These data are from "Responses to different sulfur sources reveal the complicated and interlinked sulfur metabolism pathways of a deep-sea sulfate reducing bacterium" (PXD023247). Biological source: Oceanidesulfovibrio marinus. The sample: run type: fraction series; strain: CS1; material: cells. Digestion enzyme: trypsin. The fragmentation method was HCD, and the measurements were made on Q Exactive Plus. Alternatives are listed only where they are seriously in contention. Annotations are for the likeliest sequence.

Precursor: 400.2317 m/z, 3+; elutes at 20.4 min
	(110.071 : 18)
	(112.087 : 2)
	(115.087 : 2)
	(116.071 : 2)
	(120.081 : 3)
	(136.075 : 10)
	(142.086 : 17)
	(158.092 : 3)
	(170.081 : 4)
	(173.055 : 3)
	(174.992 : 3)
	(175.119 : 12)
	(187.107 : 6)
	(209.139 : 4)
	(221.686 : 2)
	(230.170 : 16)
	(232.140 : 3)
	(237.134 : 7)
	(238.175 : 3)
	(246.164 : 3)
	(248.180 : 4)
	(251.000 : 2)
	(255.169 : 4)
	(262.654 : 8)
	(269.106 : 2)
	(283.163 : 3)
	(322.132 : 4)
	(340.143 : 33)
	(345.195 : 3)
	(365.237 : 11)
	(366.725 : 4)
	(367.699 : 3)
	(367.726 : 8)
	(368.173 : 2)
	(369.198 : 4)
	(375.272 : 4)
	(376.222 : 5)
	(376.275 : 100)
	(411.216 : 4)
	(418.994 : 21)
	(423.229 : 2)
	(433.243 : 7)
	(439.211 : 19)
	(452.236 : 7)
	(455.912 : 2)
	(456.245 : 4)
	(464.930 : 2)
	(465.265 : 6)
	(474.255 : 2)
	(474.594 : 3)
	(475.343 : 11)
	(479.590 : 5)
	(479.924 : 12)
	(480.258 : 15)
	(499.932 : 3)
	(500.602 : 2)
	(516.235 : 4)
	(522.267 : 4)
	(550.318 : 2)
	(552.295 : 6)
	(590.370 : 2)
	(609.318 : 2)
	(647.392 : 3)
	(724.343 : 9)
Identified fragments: y1 (376.28), b3 (340.14), b4 (439.21), immonium H (110.07), whole tag (230.17), y2 (475.34), b7 (724.34), int(HV) (237.13), b5 (552.30), a4 (411.22), b3-H2O (322.13), int(HV-CO) (209.14), y2²⁺ (238.18), int(GD) (173.06), y4 (647.39), b6 (609.32), int(MH) (269.11), int(MHV) (368.17), y3 (590.37)
Suggested sequence: AMHVIGDVK[+229.1629]
Conf.: 99%
Other possibilities: none
Elemental formula: C50[13C]4H92N13[15N]O14S
Backbone bonds with an ion: 6 of 8
Protein's organism: Oceanidesulfovibrio marinus
Observed mass: 1197.673 Da